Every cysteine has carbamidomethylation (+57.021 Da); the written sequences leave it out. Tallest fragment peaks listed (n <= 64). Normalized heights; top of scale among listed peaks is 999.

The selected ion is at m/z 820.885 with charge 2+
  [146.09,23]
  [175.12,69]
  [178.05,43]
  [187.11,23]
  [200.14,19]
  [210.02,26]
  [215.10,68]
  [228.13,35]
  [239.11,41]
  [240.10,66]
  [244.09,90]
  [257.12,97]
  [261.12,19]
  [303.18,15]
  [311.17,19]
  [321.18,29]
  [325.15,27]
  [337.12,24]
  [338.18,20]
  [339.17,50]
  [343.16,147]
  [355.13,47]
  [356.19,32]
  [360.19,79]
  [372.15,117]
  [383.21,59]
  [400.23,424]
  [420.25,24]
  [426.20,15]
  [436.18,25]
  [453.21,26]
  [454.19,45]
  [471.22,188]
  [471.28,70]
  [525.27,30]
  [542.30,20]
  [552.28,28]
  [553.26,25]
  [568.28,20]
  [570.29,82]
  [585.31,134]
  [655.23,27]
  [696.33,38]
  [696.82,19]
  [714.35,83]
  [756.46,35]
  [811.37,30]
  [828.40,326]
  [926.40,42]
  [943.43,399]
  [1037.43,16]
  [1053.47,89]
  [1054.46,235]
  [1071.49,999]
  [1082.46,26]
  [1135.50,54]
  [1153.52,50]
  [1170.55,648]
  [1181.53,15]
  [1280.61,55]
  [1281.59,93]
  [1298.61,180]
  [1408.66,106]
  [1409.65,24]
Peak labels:
175.12,y1
303.18,y2
400.23,y3
585.31,y5
714.35,y6
828.40,y7
943.43,y8
1071.49,y9
1170.55,y10
1298.61,y11
215.10,b2
343.16,b3
471.22,b4
570.29,b5
383.21,y3-NH3
568.28,y5-NH3
811.37,y7-NH3
926.40,y8-NH3
1053.47,y9-H2O
1054.46,y9-NH3
1153.52,y10-NH3
1280.61,y11-H2O
1281.59,y11-NH3
1408.66,y12-H2O
1409.65,y12-NH3
325.15,b3-H2O
453.21,b4-H2O
454.19,b4-NH3
552.28,b5-H2O
553.26,b5-NH3
187.11,a2
200.14,internal QV-CO
228.13,internal QV
244.09,internal DQ
257.12,internal QQ
356.19,internal QQV
372.15,internal DQQ
Peptide call: VDQQVQDNENAPQR
Match confidence: near certain, 99%
Modifications: none | Chemical formula: C65H105N23O27 | Calculated mass: 1639.7550 Da | Intensity explained: 85% | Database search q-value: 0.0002 | Neutral mass: 1639.755 Da | Order taken from the database: V1-D2, N10-A11

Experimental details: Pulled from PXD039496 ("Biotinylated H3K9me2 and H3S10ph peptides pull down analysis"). Source organism: Mus musculus. Sample details: strain: EGFP-SSC cell line; material: spermatogonial stem cell lysate; treatment: H3S10ph peptide bait; time: 48 h differentiation co-culture; extract: biotin-streptavidin peptide pull-down, on-bead digest. Protein cleavage by trypsin. Instrument for these spectra: Orbitrap Fusion Lumos. Processing: isotope clusters collapsed and converted to charge 1; other peaks left as measured.